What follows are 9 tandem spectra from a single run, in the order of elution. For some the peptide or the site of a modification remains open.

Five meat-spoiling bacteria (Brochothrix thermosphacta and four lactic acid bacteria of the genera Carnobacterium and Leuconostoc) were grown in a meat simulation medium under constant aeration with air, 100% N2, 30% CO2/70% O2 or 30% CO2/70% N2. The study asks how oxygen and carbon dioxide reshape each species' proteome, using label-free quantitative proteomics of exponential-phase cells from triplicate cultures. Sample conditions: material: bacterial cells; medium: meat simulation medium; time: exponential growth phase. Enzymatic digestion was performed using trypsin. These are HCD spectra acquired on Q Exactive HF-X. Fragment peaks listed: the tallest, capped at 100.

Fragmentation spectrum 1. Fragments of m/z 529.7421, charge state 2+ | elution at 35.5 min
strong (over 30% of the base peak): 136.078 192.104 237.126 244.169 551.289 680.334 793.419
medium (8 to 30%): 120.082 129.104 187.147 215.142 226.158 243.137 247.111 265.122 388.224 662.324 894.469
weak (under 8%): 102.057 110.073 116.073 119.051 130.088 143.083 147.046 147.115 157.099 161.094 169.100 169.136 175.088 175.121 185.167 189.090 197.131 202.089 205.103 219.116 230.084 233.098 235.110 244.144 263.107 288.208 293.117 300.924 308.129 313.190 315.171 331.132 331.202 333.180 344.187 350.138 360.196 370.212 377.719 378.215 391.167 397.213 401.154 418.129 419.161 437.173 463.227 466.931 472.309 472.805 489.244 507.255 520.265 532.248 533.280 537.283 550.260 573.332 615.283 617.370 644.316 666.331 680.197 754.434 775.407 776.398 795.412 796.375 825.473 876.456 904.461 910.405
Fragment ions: 175.121: y1 +R; 537.283: y4 +TFN; 666.331: y5 +E; 910.405: y7 +DE; 263.107: b2 +FD; 520.265: y4-NH3; 235.110: a2; 102.057: imm E; 120.082: imm F
Top hit: FDEETFNR selected as M+1 [0.55]

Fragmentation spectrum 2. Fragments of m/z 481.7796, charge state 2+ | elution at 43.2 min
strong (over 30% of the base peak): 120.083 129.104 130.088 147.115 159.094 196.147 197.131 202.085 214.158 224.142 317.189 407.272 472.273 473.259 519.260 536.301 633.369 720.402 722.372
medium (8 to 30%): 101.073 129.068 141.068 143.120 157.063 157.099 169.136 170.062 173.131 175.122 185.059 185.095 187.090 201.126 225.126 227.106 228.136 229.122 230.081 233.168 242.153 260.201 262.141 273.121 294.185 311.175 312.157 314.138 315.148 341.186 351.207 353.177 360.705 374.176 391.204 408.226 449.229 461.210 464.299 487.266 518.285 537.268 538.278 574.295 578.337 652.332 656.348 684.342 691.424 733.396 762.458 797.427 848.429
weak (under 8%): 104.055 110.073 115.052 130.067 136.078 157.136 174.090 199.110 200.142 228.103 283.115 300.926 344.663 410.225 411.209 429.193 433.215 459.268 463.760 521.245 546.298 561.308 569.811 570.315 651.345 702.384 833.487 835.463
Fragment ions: 147.115: y1 +K; 260.201: y2 +L; 407.272: y3 +F; 633.369: y5 +PE; 317.189: y5++; 720.402: y6 +S; 360.705: y6++; 833.487: y7 +L; 242.153: b2 +QL; 129.104: y1-H2O; 130.088: y1-NH3; 224.142: b2-H2O; 225.126: b2-NH3; 311.175: b3-H2O; 312.157: b3-NH3; 408.226: b4-H2O; 684.342: b6-H2O; 797.427: b7-H2O; 101.073: a1; 214.158: a2; 472.273: parent-H2O++; 157.099: internal SP-CO; 173.131: internal LS-CO; 185.095: internal SP; 199.110: internal PE-CO; 201.126: internal LS; 227.106: internal PE; 314.138: internal SPE; 374.176: internal PEF; 461.210: internal SPEF; 120.083: imm F
Top hit: QLSPEFLK selected as M+1 [0.99]
Formula: C45H72N10O13; Share of listed intensity explained: 50%; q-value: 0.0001

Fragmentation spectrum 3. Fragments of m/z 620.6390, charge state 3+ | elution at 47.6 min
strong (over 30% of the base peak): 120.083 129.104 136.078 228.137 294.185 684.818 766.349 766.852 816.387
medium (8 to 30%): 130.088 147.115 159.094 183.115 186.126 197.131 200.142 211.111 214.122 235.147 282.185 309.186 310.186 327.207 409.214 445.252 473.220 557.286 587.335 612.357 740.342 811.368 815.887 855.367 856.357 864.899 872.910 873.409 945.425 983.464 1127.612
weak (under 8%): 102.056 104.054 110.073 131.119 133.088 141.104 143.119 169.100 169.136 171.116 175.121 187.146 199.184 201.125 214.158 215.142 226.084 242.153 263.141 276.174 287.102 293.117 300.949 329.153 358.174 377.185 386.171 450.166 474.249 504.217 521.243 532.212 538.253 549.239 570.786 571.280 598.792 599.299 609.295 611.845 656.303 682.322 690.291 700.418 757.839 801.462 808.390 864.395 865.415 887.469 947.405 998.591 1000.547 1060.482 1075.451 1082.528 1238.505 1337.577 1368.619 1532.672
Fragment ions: 147.115: y1 +K; 294.185: y2 +F; 409.214: y3 +D; 538.253: y4 +E; 609.295: y5 +A; 740.342: y6 +M; 855.367: y7 +D; 983.464: y8 +K; 1082.528: y9 +V; 598.792: y10++ +N; 656.303: y11++ +D; 1368.619: y12 +G; 684.818: y12++; 766.349: y13++ +Y; 815.887: y14++ +V; 872.910: y15++ +N; 228.137: b2 +IN; 327.207: b3 +V; 129.104: y1-H2O; 130.088: y1-NH3; 276.174: y2-H2O; 757.839: y13-NH3++; 864.395: y15-NH3++; 211.111: b2-NH3; 200.142: a2; 186.126: internal NV-CO; 214.122: internal NV; 235.147: internal VY-CO; 263.141: internal VY; 287.102: internal GDN; 377.185: internal NVY; 386.171: internal GDNV; 450.166: internal YGDN; 102.056: imm E; 104.054: imm M; 120.083: imm F; 136.078: imm Y; 599.299: y10++ iso1; 766.852: y13++ iso1; 816.387: y14++ iso1; 864.899: y15-NH3++ iso1; 873.409: y15++ iso1
Top hit: INVYGDNVKDMAEDFK selected as M+2 [0.99]
Formula: C81H124N20O28S; Share of listed intensity explained: 67%; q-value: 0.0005

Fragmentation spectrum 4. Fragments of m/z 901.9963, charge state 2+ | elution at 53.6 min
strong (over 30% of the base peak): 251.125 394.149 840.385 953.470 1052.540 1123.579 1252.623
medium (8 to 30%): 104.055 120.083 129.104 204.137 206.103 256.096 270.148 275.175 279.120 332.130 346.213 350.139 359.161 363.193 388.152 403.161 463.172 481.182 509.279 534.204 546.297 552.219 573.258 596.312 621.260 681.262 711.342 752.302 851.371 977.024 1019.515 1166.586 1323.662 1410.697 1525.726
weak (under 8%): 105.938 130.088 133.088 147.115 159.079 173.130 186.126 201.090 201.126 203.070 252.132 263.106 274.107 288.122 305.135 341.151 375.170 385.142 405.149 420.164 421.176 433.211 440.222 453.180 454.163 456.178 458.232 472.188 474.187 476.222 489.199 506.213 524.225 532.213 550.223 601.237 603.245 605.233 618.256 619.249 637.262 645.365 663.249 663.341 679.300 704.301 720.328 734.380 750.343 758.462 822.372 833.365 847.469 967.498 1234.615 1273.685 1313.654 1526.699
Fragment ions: 147.115: y1 +K; 204.137: y2 +G; 433.211: y4 +ND; 546.297: y5 +L; 645.365: y6 +V; 758.462: y7 +L; 1273.685: y12; 201.126: b2 +IS; 129.104: y1-H2O; 130.088: y1-NH3; 186.126: y2-H2O; 270.148: b3-H2O; 173.130: a2
Top hit: ISSIQSADEILVLNDGK selected as M+1 [0.80]

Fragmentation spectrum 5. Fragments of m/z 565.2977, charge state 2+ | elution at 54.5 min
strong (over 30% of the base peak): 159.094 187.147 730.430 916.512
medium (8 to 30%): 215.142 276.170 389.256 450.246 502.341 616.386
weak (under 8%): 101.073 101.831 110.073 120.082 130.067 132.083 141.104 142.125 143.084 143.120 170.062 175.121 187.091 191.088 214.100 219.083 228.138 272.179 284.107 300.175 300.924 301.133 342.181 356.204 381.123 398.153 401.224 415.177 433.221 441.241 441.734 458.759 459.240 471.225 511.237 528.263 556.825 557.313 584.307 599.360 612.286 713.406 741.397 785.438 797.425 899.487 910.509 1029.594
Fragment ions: 471.225: y4; 584.307: y5 +L; 797.425: y7 +NV; 910.509: y8 +L; 219.083: b2 +SM; 191.088: a2; 110.073: imm H
Top hit: SMLNVLHDSI selected as M+1 [0.50]

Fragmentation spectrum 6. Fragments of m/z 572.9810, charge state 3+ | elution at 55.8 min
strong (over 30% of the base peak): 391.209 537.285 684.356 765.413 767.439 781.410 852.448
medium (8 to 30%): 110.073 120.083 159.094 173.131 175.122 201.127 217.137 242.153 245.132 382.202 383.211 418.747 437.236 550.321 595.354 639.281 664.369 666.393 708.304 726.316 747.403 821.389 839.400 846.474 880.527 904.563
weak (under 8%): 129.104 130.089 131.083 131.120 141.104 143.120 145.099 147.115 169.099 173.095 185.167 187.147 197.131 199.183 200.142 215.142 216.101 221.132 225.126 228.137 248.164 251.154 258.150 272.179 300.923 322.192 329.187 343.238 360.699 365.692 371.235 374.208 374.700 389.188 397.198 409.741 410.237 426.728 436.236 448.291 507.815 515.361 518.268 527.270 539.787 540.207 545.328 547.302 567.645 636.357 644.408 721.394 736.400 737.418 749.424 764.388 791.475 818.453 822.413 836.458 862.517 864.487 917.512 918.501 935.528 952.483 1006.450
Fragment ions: 175.122: y1 +R; 322.192: y2 +F; 436.236: y3 +N; 537.285: y4 +T; 684.356: y5 +F; 781.410: y6 +P; 391.209: y6++; 852.448: y7 +A; 426.728: y7++; 437.236: b3 +WIH; 550.321: b4 +I; 664.369: b5 +N; 765.413: b6 +T; 383.211: b6++; 864.487: b7 +V; 935.528: b8 +A; 764.388: y6-NH3; 382.202: y6-H2O++; 747.403: b6-H2O; 374.208: b6-H2O++; 374.700: b6-NH3++; 846.474: b7-H2O; 917.512: b8-H2O; 918.501: b8-NH3; 272.179: a2; 737.418: a6; 141.104: internal AP-CO; 169.099: internal AP; 173.131: internal TV-CO; 200.142: internal IN-CO; 201.127: internal TV; 216.101: internal NT; 217.137: internal PF-CO; 228.137: internal IN; 245.132: internal PF; 251.154: internal IH; 329.187: internal INT; 110.073: imm H; 120.083: imm F; 159.094: imm W
Top hit: WIHINTVAPFTNFR selected as M+1 [0.99]
Formula: C82H118N22O19; Share of listed intensity explained: 57%; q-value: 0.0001

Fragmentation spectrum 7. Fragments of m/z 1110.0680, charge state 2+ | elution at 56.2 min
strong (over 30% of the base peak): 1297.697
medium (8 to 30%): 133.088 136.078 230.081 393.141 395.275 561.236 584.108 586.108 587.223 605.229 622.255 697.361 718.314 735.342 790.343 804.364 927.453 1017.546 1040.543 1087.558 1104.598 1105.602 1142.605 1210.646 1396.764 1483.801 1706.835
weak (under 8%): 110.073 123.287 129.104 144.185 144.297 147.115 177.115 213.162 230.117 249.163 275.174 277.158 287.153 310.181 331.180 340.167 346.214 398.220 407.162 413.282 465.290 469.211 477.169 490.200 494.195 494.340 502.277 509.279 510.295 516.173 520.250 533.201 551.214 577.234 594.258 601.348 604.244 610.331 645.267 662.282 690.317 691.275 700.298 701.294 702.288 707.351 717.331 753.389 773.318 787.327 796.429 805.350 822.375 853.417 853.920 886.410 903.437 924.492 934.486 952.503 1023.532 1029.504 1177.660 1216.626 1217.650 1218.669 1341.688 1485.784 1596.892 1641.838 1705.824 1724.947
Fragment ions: 147.115: y1 +K; 275.174: y2 +Q; 346.214: y3 +A; 509.279: y4 +Y; 610.331: y5 +T; 697.361: y6 +S; 796.429: y7 +V; 924.492: y8 +Q; 1087.558: y9 +Y; 1297.697: y11 +PI; 1396.764: y12 +V; 1483.801: y13 +S; 1596.892: y14 +L; 1724.947: y16 +GA; 230.081: b2 +DN; 494.195: b4 +YT; 551.214: b5 +G; 622.255: b6 +A; 735.342: b7 +L; 822.375: b8 +S; 129.104: y1-H2O; 477.169: b4-NH3; 533.201: b5-H2O; 604.244: b6-H2O; 605.229: b6-NH3; 717.331: b7-H2O; 718.314: b7-NH3; 804.364: b8-H2O; 805.350: b8-NH3; 903.437: b9-H2O; 594.258: a6; 707.351: a7; 230.117: internal TGA; 249.163: internal IY-CO; 277.158: internal IY; 502.277: internal PIYQ; 136.078: imm Y
Top hit: DNYTGALSVPIYQVSTYAQK selected as M+1 [0.99]
Formula: C100H152N24O33; Share of listed intensity explained: 50%; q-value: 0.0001

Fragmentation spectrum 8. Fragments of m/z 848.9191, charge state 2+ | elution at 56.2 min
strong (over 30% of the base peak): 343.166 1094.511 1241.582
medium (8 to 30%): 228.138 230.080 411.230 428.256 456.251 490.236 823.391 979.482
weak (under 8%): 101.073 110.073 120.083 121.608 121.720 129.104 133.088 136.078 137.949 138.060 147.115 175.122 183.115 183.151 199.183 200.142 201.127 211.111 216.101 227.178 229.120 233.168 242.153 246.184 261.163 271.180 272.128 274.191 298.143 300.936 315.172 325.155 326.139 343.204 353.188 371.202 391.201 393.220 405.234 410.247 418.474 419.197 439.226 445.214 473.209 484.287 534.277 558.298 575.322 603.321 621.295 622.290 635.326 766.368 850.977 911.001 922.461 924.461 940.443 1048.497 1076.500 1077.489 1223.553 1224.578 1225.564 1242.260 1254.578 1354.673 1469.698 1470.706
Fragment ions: 175.122: y1 +R; 274.191: y2 +V; 405.234: y3 +M; 534.277: y4 +E; 635.326: y5 +T; 766.368: y6 +M; 823.391: y7 +G; 922.461: y8 +V; 979.482: y9 +G; 1094.511: y10 +N[Deamidated]; 1241.582: y11 +F; 621.295: y11++; 1354.673: y12 +I; 1469.698: y13 +D; 228.138: b2 +IN; 343.166: b3 +D; 456.251: b4 +I; 603.321: b5 +F; 1076.500: y10-H2O; 1077.489: y10-NH3; 211.111: b2-NH3; 325.155: b3-H2O; 326.139: b3-NH3; 439.226: b4-NH3; 200.142: a2; 315.172: a3; 428.256: a4; 201.127: internal DI-CO; 229.120: internal DI; 230.080: internal ND; 233.168: internal IF-CO; 261.163: internal IF; 272.128: internal N[Deamidated]GV; 419.197: internal FN[Deamidated]GV; 490.236: internal NDIF; 120.083: imm F; 1470.706: y13 iso1
Top hit: INDIFN[Deamidated]GVGMTEMVR [0.99]
Formula: C72H117N19O24S2; Share of listed intensity explained: 82%; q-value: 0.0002

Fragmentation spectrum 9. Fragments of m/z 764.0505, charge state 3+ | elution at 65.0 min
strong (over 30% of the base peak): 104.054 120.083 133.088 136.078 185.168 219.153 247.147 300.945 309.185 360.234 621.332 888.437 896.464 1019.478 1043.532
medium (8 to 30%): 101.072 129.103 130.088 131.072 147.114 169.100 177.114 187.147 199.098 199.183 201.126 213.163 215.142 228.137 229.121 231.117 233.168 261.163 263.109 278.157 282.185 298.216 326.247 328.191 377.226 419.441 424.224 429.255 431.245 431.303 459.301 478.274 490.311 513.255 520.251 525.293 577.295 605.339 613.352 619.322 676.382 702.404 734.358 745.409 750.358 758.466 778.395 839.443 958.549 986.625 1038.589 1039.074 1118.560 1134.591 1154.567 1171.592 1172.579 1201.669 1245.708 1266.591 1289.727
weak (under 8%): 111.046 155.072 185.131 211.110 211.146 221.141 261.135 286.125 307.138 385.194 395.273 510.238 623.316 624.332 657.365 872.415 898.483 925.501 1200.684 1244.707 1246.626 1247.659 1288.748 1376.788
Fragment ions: 147.114: y1 +K; 278.157: y2 +M; 377.226: y3 +V; 490.311: y4 +L; 605.339: y5 +D; 676.382: y6 +A; 839.443: y7 +Y; 896.464: y8 +G; 1043.532: y9 +F; 1171.592: y10 +Q; 778.395: y14++; 247.147: b2 +VF; 360.234: b3 +L; 459.301: b4 +V; 734.358: b6 +C[Carbamidomethyl]D; 888.437: b8 +PG; 1019.478: b9 +M; 129.103: y1-H2O; 130.088: y1-NH3; 1154.567: y10-NH3; 577.295: y10-H2O++; 219.153: a2; 431.303: a4; 286.125: internal PGM; 328.191: internal DLV; 385.194: internal PGMV; 513.255: internal PGMVQ; 101.072: imm Q; 104.054: imm M; 120.083: imm F; 136.078: imm Y
Top hit: VFLVC[Carbamidomethyl]DPGMVQFGYADLVMK selected as M+1 [0.99]
Formula: C105H161N23O28S3; Share of listed intensity explained: 42%; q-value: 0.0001